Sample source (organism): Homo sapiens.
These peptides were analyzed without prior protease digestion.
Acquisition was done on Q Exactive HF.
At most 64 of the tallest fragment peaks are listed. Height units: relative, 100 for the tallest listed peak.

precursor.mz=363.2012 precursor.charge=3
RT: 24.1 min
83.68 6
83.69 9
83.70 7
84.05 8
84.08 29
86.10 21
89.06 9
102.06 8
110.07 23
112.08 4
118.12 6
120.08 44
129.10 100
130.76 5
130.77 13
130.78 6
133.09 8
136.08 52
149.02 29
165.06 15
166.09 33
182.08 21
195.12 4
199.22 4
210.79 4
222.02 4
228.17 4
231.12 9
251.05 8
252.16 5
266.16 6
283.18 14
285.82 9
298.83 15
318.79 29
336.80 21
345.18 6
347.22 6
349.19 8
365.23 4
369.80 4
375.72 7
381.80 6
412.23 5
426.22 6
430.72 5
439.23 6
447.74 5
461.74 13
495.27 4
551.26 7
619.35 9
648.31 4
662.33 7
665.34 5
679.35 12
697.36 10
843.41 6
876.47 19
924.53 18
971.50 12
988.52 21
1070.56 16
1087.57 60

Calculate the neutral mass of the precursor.
Taking the proton mass 1.00728 off the m/z and then multiplying by 3 gives 1086.582 Da.

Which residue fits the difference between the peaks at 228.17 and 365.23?
Spacing 137.06 -> histidine (H), residue mass 137.06.

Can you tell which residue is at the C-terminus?
Tyrosine, symbol Y.

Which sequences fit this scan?
VKHEGNIKY
Estimated confidence: very high

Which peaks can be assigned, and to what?
84.05 immonium E-H2O
84.08 immonium K-NH3
86.10 immonium L/I
102.06 immonium E
110.07 immonium H
136.08 immonium Y
182.08 y1
228.17 b2
347.22 b3-H2O
365.23 b3
430.72 y7^2
648.31 b6-NH3
665.34 b6
843.41 y7-NH3
971.50 y8-NH3
988.52 y8

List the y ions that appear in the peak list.
y1, y7 and y8.

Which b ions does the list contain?
b2, b3 and b6.

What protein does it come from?
DNA (cytosine-5)-methyltransferase 3B (DNMT3B, Q9UBC3), residues 616 to 624.

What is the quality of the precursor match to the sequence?
-0.4 ppm, based on a calculated m/z of 363.2013.